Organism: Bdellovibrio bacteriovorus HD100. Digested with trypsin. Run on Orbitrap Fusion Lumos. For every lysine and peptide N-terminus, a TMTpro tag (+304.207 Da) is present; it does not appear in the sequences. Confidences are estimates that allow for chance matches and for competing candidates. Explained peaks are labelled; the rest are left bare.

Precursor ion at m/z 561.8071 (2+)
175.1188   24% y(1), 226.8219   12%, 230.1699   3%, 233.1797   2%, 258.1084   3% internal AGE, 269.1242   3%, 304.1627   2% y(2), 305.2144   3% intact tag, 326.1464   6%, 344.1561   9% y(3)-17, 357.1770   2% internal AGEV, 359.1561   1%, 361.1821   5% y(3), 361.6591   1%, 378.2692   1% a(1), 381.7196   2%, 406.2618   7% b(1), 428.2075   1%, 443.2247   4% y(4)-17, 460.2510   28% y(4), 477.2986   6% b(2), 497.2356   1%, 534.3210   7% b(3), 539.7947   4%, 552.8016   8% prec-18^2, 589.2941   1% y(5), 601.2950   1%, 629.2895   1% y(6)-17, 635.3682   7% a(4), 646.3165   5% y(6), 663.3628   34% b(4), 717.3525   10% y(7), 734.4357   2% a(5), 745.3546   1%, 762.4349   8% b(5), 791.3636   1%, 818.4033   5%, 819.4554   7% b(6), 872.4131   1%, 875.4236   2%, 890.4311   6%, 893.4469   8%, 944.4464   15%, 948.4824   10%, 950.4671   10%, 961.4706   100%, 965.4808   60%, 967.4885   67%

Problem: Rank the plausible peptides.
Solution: TAGEVGER [99%]

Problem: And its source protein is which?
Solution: diguanylate cyclase (Bd0742, Q6MPU8), residues 252 to 259.